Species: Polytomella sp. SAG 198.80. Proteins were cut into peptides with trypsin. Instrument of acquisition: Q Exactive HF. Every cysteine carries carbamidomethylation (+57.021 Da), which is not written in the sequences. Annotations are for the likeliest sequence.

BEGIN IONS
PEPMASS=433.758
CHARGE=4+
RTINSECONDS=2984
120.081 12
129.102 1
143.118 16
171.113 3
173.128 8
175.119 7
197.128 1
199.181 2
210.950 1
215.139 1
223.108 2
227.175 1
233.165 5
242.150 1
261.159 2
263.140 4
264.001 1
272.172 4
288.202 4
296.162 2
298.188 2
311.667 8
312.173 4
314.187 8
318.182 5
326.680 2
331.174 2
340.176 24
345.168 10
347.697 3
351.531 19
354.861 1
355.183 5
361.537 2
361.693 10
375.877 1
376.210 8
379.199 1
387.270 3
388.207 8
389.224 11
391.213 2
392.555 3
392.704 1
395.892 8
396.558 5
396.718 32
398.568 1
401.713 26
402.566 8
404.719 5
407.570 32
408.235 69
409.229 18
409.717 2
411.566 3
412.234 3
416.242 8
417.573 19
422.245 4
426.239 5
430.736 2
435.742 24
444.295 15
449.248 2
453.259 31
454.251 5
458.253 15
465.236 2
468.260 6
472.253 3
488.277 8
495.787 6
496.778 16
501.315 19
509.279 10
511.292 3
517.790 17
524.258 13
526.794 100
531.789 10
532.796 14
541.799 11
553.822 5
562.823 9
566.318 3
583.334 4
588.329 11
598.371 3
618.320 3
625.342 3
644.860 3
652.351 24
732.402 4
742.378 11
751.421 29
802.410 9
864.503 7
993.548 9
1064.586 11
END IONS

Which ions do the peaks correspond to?
175.119 [y_1], 272.172 [y_2], 409.229 [y_3], 524.258 [y_4], 652.351 [y_5], 326.680 [y_5^2], 751.421 [y_6], 376.210 [y_6^2], 864.503 [y_7], 993.548 [y_8], 1064.586 [y_9], 532.796 [y_9^2], 488.277 [y_8-H2O^2], 644.860 [y_11-NH3^2], 173.128 [a_2]

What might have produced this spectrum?
SLLLQLAEIVKDHPR
ID confidence: 99%

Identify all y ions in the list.
y1, y2, y3, y4, y5, y6, y7, y8 and y9.

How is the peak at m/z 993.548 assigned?
The peak at m/z 993.548 is the ion y_8, which here means the last 8 residues (EIVKDHPR), charge 1+.

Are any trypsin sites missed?
1, C-terminal to K11.

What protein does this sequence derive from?
Aminotransferase class I/classII large domain-containing protein (PPAR00522_LOCUS736, A0A7S0UML8, Polytomella parva), residues 230 to 244.